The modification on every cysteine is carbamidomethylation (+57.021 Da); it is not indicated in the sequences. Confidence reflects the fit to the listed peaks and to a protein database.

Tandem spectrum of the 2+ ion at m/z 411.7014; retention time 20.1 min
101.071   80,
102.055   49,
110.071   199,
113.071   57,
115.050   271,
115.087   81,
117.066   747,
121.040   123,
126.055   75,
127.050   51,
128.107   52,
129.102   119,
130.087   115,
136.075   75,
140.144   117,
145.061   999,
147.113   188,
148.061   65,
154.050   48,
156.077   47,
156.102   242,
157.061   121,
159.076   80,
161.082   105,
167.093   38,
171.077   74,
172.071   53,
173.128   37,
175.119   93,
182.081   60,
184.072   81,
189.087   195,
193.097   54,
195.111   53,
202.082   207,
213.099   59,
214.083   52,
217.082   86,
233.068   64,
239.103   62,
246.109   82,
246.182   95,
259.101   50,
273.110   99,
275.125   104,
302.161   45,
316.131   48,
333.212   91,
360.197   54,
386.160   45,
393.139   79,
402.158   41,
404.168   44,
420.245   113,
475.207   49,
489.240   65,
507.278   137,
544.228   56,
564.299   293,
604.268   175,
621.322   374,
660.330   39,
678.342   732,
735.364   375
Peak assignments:
y1 +K	147.113
y2 +V	246.182
y3 +S	333.212
y4 +S	420.245
y5 +S	507.278
y6 +G	564.299
y7 +G	621.322
y8 +G	678.342
y9 +G	735.364
b2 +SG	145.061
b3 +G	202.082
b4 +G	259.101
y1-H2O	129.102
y1-NH3	130.087
y7-H2O^2+	302.161
y8-H2O	660.330
b2-H2O	127.050
b3-H2O	184.072
a2	117.066
int. GG	115.050
int. GGG	172.071
Hits:
1) SGGGGSSSVK [99%]
Modifications: none
Molecular formula: C31H55N11O15
Theoretical neutral mass: 821.3879 Da
Matched intensity: 60%
Bond coverage: 9 of 9
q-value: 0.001
Source protein: Keratin, type II cytoskeletal 2 epidermal (KRT2, P35908)
Observed mass: 821.388 Da
Residues the ladder does not order: none

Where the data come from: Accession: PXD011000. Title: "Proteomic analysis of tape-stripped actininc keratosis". Organism of origin: Homo sapiens. The protein sample was treated with trypsin for digestion. MS/MS on Q Exactive, fragmentation by HCD.